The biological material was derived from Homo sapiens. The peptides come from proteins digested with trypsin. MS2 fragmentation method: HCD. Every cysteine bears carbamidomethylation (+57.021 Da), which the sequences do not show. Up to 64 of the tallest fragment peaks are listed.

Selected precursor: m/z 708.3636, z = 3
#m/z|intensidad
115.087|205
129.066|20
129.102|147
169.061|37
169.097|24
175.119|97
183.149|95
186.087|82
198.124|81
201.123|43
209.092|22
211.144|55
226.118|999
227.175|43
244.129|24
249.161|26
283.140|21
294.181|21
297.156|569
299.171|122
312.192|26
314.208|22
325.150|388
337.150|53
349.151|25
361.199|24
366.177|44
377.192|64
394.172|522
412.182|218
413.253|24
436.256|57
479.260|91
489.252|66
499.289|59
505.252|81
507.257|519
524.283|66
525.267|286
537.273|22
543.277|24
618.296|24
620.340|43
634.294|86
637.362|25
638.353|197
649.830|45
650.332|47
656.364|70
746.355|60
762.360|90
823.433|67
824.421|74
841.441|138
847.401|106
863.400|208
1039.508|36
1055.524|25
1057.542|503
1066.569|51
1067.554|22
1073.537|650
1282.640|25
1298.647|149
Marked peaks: 175.119 -> y1 +R, 361.199 -> y2 +W, 489.252 -> y3 +Q, 618.296 -> y4 +E, 746.355 -> y5 +Q, 847.401 -> y6 +T, 1057.542 -> y8 +PL, 1282.640 -> y10 +PQ, 186.087 -> b2 +QG, 841.441 -> b9, 1066.569 -> b11 +PQ, 169.061 -> b2-NH3, 325.150 -> b4-NH3, 412.182 -> b5-NH3, 524.283 -> b6-H2O, 525.267 -> b6-NH3, 637.362 -> b7-H2O, 638.353 -> b7-NH3, 823.433 -> b9-H2O, 824.421 -> b9-NH3, 226.118 -> int GVS-H2O, 244.129 -> int GVS, 294.181 -> int PLT-H2O, 312.192 -> int PLT, 314.208 -> int SLL, 436.256 -> int PQPL
Peptide: QGGVSLLGQ(deam)PQPLTQEQWR [more likely than not]; else Q(deam)GGVSLLGQPQPLTQEQWR [less likely]
Protein: Connector enhancer of kinase suppressor of ras 1 (CNKSR1, Q969H4) | Residues: 586-604 | Protein's organism: Homo sapiens | Observed mass: 2122.069 Da